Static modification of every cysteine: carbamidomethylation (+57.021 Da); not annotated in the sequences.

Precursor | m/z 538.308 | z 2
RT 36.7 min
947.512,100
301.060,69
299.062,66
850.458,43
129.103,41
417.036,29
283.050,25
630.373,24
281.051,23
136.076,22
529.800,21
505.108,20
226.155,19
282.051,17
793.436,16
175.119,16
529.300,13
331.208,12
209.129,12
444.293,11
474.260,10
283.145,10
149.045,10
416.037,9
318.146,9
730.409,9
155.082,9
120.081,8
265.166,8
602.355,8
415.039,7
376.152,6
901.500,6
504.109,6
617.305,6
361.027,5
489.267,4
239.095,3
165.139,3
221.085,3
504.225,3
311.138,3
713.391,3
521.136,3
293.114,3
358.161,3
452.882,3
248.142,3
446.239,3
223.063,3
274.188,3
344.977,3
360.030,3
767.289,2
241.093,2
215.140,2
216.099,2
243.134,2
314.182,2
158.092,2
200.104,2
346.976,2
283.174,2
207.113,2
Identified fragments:
947.512 → y8
850.458 → y7
630.373 → y5
136.076 → immonium Y
226.155 → b2
793.436 → y6
175.119 → y1
529.300 → precursor-H2O²⁺
331.208 → y3
209.129 → b2-NH3
444.293 → y4
474.260 → y8²⁺
318.146 → PGY internal
155.082 → PG internal
265.166 → b3-H2O
901.500 → b8
617.305 → PGYWI internal
504.225 → PGYW internal
446.239 → b4
274.188 → y2
314.182 → y3-NH3
158.092 → y1-NH3
283.174 → b3
Interpretation: KPGYWIGVR
Chance of being right: 99%
PTMs: none
Molecular formula: C52H78N14O11
Intensity explained: 44%
Bonds covered: 8 of 8
From protein: Tubulin-folding cofactor B (TBCB, Q99426)
Residues: 188-196
Observed mass: 1074.601 Da
Order not shown by the fragments: none

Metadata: Organism: Homo sapiens. These are HCD spectra.